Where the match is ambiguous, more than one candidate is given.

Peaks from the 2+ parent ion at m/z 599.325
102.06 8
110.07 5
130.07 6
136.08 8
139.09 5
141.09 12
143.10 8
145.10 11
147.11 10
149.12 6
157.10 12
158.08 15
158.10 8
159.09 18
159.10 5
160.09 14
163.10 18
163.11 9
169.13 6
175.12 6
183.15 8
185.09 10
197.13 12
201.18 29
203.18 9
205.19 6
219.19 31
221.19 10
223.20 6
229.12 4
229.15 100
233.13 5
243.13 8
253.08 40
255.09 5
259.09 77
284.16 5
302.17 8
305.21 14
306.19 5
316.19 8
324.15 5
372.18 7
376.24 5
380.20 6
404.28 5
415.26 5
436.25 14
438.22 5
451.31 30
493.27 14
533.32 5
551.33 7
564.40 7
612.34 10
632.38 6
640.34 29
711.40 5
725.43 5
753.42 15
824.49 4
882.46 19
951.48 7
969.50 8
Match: (+304.21)-MGFLESPL
Assignment confidence: 99%
Could also be: none in contention
Theoretical neutral mass: 1196.6418 Da; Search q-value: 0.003; Taxon: Penaeus vannamei; Residues whose order the peaks leave open: P7-L8
Peak identities: 229.15 (y(2) +PL), 316.19 (y(3) +S), 436.25 (b(1) +(+304.21)-M), 493.27 (b(2) +G), 640.34 (b(3) +F), 753.42 (b(4) +L), 882.46 (b(5) +E), 969.50 (b(6) +S), 951.48 (b(6)-18), 612.34 (a(3)), 725.43 (a(4)), 102.06 (Imm-E), 305.21 (intact tag)

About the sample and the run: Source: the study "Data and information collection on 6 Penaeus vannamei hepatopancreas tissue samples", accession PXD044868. The origin of the sample is Penaeus vannamei. The protein sample was treated with trypsin for digestion. MS used: Q Exactive HF.